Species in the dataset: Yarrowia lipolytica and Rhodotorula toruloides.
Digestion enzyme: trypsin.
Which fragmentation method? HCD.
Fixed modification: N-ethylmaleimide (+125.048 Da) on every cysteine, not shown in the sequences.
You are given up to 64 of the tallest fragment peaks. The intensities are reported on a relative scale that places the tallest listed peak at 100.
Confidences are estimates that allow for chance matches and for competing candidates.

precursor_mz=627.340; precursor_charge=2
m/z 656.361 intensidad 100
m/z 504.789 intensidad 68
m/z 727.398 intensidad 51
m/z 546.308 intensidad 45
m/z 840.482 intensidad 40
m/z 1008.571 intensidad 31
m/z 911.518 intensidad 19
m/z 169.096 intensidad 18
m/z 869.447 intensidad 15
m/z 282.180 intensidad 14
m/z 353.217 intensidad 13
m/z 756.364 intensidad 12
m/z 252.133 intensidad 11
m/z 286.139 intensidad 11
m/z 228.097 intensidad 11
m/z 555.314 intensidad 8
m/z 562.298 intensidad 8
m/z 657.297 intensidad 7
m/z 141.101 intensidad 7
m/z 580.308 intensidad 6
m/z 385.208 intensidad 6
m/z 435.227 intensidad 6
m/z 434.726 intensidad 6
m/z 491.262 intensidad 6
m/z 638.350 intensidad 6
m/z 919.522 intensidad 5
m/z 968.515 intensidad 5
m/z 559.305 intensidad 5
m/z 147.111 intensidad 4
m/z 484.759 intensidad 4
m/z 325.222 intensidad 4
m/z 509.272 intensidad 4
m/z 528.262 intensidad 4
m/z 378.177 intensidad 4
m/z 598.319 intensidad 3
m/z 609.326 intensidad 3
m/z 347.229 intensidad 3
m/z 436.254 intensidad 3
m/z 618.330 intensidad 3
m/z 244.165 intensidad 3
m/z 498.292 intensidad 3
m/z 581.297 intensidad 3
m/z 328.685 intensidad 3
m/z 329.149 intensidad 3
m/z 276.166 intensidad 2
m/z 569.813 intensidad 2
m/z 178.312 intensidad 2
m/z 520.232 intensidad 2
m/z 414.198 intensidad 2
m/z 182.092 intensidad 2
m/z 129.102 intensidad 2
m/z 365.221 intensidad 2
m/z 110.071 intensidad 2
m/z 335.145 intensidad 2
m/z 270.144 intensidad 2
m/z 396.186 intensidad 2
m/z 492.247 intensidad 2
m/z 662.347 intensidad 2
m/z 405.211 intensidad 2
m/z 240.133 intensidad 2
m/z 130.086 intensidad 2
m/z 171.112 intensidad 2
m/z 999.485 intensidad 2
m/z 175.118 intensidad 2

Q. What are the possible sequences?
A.
1) GSTPALAPPDSLK - near certain, 99%

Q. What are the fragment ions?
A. 147.111 = y1, 347.229 = y3, 559.305 = y5, 656.361 = y6, 328.685 = y6^2, 727.398 = y7, 840.482 = y8, 911.518 = y9, 1008.571 = y10, 504.789 = y10^2, 555.314 = y11^2, 414.198 = b5, 598.319 = b7, 129.102 = y1-18, 130.086 = y1-17, 638.350 = y6-18, 546.308 = y11-18^2, 228.097 = b3-18, 396.186 = b5-18, 509.272 = b6-18, 580.308 = b7-18, 618.330 = precursor-18^2, 141.101 = PA-28 internal, 169.096 = PA internal, 252.133 = TPA-18 internal, 270.144 = TPA internal, 282.180 = PAL internal, 286.139 = STP internal, 353.217 = PALA internal

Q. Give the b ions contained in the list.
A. b5 and b7.

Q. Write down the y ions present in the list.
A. y1, y3, y5, y6, y7, y8, y9, y10 and y11.

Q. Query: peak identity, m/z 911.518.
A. It is y9 at m/z 911.518: the last 9 residues (ALAPPDSLK), charge 1+.

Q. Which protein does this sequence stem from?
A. Uncharacterized protein (AAT19DRAFT_8769, A0A2T0AI56, Rhodotorula toruloides), residues 336 to 348; number of other genes with the same peptide: 1.